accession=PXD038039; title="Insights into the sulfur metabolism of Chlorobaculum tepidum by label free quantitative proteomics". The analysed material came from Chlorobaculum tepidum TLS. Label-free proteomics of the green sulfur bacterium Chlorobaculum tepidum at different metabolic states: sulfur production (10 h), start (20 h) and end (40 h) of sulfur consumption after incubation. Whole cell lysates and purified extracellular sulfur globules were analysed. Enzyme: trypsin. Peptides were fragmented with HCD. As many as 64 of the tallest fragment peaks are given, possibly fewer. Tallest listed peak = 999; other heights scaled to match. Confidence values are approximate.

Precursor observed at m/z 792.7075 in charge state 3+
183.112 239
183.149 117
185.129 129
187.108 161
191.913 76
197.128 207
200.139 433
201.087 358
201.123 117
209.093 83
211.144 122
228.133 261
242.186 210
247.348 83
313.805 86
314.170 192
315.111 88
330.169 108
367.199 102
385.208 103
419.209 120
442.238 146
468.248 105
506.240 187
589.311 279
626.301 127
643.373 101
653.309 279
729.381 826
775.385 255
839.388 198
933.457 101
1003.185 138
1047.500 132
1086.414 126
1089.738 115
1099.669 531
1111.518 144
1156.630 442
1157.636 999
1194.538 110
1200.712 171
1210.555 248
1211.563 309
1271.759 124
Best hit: NIGQDYANLIYNGTWFSPM(+15.99)R (90%)
Chemical formula: C107H154N28O32S
Calculated mass: 2375.1005 Da
Precursor error: +0.1 ppm
Matched intensity: 23%
Backbone bonds with an ion: 5 of 19
Observed mass: 2375.101 Da
Stretches of unproven order: N1-I2, G3-T14, P18-R20
Fragment assignments:
- 200.139: a2
- 589.311: y5-CH4SO
- 653.309: y5
- 228.133: b2
- 775.385: y6-CH4SO
- 839.388: y6
- 506.240: y4
- 1047.500: y9-CH4SO
- 419.209: y3
- 933.457: y8-CH4SO